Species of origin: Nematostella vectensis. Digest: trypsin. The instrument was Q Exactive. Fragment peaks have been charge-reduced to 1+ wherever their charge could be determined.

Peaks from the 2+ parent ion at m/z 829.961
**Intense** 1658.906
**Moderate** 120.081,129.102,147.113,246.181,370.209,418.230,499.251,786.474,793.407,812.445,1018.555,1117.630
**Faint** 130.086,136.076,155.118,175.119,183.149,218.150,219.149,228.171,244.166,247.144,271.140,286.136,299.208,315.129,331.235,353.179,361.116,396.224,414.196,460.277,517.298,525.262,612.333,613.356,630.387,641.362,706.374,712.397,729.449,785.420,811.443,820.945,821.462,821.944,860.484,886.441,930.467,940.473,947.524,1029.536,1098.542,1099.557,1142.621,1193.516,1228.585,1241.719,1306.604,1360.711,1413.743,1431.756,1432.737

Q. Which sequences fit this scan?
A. KVANEVASMVLVGDVK
P(correct): 0.99
Alternative assignments: n/a

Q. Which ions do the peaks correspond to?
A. [(147.113, "y1"), (246.181, "y2"), (418.230, "y4"), (517.298, "y5"), (630.387, "y6"), (729.449, "y7"), (860.484, "y8"), (947.524, "y9"), (1018.555, "y10"), (1117.630, "y11"), (1360.711, "y13"), (1431.756, "y14"), (228.171, "b2"), (299.208, "b3"), (641.362, "b6"), (712.397, "b7"), (930.467, "b9"), (1029.536, "b10"), (1142.621, "b11"), (1413.743, "b14"), (129.102, "y1-H2O"), (130.086, "y1-NH3"), (613.356, "y6-NH3"), (396.224, "b4-NH3"), (525.262, "b5-NH3"), (1658.906, "precursor"), (315.129, "int. ANE"), (414.196, "int. VANE")]

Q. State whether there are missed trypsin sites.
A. Missed sites: 1, after K1.

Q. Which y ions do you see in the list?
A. y1, y2, y4, y5, y6, y7, y8, y9, y10, y11, y13 and y14.

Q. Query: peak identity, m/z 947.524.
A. The peak at m/z 947.524 is assigned to y9, which represents the last 9 residues (SMVLVGDVK), charge 1+.

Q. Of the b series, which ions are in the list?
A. b2, b3, b6, b7, b9, b10, b11 and b14.